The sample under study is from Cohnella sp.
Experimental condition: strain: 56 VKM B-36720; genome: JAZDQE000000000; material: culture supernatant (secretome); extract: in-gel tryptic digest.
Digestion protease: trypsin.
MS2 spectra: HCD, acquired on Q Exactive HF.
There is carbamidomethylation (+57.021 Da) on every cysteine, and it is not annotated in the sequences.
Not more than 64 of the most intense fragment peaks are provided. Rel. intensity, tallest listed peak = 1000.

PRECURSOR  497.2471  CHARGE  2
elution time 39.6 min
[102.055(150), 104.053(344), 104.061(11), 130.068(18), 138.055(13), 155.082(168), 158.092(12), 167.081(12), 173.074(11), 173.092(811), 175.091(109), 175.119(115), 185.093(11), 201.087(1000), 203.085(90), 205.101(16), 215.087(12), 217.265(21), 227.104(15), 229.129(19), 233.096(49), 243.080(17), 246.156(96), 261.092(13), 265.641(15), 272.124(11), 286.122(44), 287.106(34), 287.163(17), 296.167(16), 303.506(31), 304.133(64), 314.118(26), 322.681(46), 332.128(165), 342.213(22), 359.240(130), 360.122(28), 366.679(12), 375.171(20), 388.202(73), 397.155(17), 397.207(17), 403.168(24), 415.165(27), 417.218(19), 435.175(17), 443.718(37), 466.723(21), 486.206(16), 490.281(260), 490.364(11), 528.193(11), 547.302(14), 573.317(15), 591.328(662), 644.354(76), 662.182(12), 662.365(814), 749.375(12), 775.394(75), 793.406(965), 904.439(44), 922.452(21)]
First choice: AEMATMIAR
Estimated probability: 0.98
Runners-up: none
PTMs: none | Formula: C40H72N12O13S2 | Calculated mass: 992.4783 Da | Error: +1.3 ppm | Bond coverage: 8 of 8 | Neutral mass: 992.480 Da | Stretches of unproven order: none
Peak assignments:
* 102.055 = Imm-E
* 104.053 = Imm-M
* 158.092 = y1-NH3
* 173.092 = a2
* 175.091 = internal MA-CO
* 175.119 = y1
* 201.087 = b2
* 203.085 = internal MA
* 205.101 = internal TM-CO
* 215.087 = internal TM-H2O
* 229.129 = y2-NH3
* 233.096 = internal TM
* 243.080 = internal EM-H2O
* 246.156 = y2
* 261.092 = internal EM
* 287.163 = y5-H2O++
* 296.167 = y5++
* 304.133 = a3
* 314.118 = b3-H2O
* 322.681 = y6-H2O++
* 332.128 = b3
* 342.213 = y3-NH3
* 359.240 = y3
* 375.171 = a4
* 388.202 = y7-H2O++
* 397.207 = y7++
* 403.168 = b4
* 417.218 = internal ATMI
* 435.175 = internal MATM
* 486.206 = b5-H2O
* 490.281 = y4
* 573.317 = y5-H2O
* 591.328 = y5
* 644.354 = y6-H2O
* 662.365 = y6
* 775.394 = y7-H2O
* 793.406 = y7
* 904.439 = y8-H2O
* 922.452 = y8